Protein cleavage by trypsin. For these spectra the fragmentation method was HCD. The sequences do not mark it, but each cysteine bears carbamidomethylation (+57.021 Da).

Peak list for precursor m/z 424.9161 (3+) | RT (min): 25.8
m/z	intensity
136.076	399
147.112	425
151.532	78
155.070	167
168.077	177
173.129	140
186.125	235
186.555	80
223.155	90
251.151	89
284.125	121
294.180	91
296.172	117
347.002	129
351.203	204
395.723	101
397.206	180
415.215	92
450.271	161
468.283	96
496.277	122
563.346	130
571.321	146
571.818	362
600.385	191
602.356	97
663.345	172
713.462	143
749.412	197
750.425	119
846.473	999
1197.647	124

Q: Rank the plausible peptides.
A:
* IQGKPGELVGFK (confidence 99%)

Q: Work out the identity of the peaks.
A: 147.112: y_1 +K, 294.180: y_2 +F, 351.203: y_3 +G, 450.271: y_4 +V, 563.346: y_5 +L, 749.412: y_7 +GE, 846.473: y_8 +P, 571.321: y_11-H2O^2, 571.818: y_11-NH3^2, 186.125: GK internal, 284.125: PGE internal, 397.206: PGEL internal, 496.277: PGELV internal